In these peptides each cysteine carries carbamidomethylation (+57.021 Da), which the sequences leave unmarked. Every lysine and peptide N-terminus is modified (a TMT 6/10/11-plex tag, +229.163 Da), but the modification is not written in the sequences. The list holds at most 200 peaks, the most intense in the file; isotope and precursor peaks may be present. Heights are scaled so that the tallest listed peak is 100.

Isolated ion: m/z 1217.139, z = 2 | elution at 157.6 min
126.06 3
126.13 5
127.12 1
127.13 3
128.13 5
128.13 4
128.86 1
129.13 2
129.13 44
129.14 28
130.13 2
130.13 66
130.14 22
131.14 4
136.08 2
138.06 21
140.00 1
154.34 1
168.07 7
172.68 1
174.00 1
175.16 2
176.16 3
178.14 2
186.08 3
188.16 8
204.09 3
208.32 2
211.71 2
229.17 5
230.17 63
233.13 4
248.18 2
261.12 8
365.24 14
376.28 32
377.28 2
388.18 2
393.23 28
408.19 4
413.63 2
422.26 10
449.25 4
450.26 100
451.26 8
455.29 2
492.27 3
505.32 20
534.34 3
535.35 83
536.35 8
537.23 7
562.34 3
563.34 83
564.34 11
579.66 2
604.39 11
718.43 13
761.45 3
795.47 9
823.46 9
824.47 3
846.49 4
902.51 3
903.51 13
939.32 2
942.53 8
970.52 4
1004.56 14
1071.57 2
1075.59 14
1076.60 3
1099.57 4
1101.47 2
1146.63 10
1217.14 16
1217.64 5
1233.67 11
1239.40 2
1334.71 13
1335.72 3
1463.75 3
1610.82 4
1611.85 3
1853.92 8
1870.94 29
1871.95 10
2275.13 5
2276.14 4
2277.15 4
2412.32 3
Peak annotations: {"450.26": "b2", "535.35": "a3", "563.34": "b3", "130.13": "reporter ion", "230.17": "tag ion", "129.13": "reporter ion", "376.28": "y1", "1870.94": "y15", "129.14": "reporter ion", "393.23": "b1", "130.14": "reporter ion", "505.32": "y2", "1217.14": "precursor 2+", "1004.56": "y7", "365.24": "a1", "1075.59": "y8", "718.43": "y4", "903.51": "y6", "1334.71": "y11", "1233.67": "y10", "564.34": "b3 iso1", "604.39": "y3", "1146.63": "y9", "1871.95": "y15 iso1", "422.26": "a2", "795.47": "a5", "823.46": "b5", "261.12": "int(PY)", "1853.92": "y15-NH3", "451.26": "b2 iso1", "942.53": "a6", "536.35": "a3 iso1", "537.23": "int(PYFE)", "126.13": "reporter ion", "128.13": "reporter ion", "1217.64": "precursor 2+ iso1", "131.14": "reporter ion", "1099.57": "b7", "233.13": "int(PY-CO)", "128.13": "reporter ion", "1610.82": "y13", "846.49": "y5", "970.52": "b6", "408.19": "int(PYF)", "1076.60": "y8 iso1", "1335.72": "y11 iso1", "1463.75": "y12", "127.13": "reporter ion", "377.28": "y1 iso1", "1071.57": "a7", "130.13": "reporter ion", "129.13": "reporter ion", "136.08": "immonium Y", "127.12": "reporter ion"}
Best candidate: YGIPYFETSAATGQNVEK [confident]
Formula: C105[13C]8H171N23[15N]2O34
Cleavages seen: 16 of 17
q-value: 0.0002
Source protein: Ras-related protein Rab-27B (RAB27B, O00194)
Protein positions: 155-172
Taxon: Homo sapiens
Order not shown by the fragments: P4-Y5

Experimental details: The sample was prepared from Homo sapiens. Experimental condition: material: lung tissue; clinical group: never-smoker lung adenocarcinoma without EGFR or ALK alteration; extract: tryptic peptides, high-pH reversed-phase fraction, global proteome; fraction: 24. The proteins were cleaved with trypsin. Instrument: Q Exactive; fragmentation: HCD.